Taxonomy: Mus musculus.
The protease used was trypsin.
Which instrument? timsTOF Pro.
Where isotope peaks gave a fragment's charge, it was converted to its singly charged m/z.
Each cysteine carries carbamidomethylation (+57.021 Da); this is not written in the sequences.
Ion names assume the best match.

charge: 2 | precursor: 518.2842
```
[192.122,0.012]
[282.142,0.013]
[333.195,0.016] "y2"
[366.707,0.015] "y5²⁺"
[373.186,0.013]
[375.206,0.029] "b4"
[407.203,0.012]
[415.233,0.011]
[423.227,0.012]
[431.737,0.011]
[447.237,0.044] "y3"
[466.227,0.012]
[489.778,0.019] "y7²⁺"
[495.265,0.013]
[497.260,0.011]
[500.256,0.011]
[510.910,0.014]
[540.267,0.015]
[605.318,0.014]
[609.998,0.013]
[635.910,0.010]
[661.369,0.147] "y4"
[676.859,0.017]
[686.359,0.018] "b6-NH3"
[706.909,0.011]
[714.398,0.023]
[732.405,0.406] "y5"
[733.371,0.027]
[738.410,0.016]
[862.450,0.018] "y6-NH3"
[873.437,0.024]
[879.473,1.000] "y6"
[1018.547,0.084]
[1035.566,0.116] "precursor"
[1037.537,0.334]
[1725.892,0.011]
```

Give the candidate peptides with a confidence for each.
GVFAK[+86.0368]NWK, probability 90%

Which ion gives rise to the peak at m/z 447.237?
The peak at m/z 447.237 is assigned to y3, which represents the last 3 residues (NWK), charge 1+.

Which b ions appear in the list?
b4.